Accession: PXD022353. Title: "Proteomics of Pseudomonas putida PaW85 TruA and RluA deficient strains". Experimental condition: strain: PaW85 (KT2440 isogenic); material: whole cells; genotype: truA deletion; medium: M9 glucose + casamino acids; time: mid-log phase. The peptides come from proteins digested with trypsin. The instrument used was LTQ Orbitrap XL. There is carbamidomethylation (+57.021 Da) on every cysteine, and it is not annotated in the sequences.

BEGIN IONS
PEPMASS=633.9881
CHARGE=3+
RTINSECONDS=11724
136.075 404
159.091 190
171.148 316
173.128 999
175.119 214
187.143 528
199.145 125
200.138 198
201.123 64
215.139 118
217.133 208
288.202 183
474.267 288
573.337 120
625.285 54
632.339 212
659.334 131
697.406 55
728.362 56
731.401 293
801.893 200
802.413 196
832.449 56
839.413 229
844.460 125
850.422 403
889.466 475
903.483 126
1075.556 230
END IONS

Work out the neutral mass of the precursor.
The value is 1898.942 Da, the product of (m/z − 1.00728) and 3.

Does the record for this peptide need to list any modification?
No modifications to list.

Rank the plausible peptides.
SIPFGWHWSASAVGELR [confident, 99%]

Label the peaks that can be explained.
* 159.091 = immonium W
* 173.128 = a2
* 175.119 = y1
* 201.123 = b2
* 288.202 = y2
* 474.267 = y4
* 573.337 = y5
* 625.285 = int PFGWH
* 728.362 = y13++
* 731.401 = y7
* 801.893 = y14++
* 850.422 = y15++
* 889.466 = y9
* 1075.556 = y10

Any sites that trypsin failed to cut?
Zero missed sites.

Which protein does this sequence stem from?
Transcriptional factor-related protein (PP_0173, Q88RF7), residues 90 to 106.